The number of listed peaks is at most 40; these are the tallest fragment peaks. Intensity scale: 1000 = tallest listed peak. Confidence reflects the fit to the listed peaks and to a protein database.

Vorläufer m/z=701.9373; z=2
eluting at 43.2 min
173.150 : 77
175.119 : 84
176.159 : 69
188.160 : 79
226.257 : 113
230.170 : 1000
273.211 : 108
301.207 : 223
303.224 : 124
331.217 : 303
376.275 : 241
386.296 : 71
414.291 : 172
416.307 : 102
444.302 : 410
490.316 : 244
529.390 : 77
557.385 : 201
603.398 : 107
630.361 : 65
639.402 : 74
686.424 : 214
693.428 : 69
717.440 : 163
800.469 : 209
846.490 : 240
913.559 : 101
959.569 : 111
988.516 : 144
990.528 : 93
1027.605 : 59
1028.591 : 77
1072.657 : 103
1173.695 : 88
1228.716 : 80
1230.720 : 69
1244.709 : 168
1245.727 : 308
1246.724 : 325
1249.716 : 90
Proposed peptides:
#1 [TMT6plex]-TLIENLNK[TMT6plex] (0.99)
Elemental formula: C57[13C]8H113N13[15N]2O18 | Precursor error: +0.2 ppm | Explained intensity: 61% | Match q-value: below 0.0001 | Protein match: ER degradation-enhancing alpha-mannosidase-like protein 3 (EDEM3, Q9BZQ6) | Position in protein: 428-435 | Measured neutral mass: 1401.860 Da | Stretches of unproven order: none
Fragment ions: whole tag at 230.170, b2 at 444.302, b1 at 331.217, y2 at 490.316, y1 at 376.275, y5 at 846.490, b4 at 686.424, b5 at 800.469, b3 at 557.385, y4 at 717.440, a1 at 303.224, y6 at 959.569, y3 at 603.398, y7 at 1072.657, a2 at 416.307, b6 at 913.559, a3 at 529.390, parent-NH3++ at 693.428, b7 at 1027.605

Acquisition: The sample was taken from Homo sapiens. Enzymatic digestion was performed using trypsin. Measured on Orbitrap Fusion (HCD).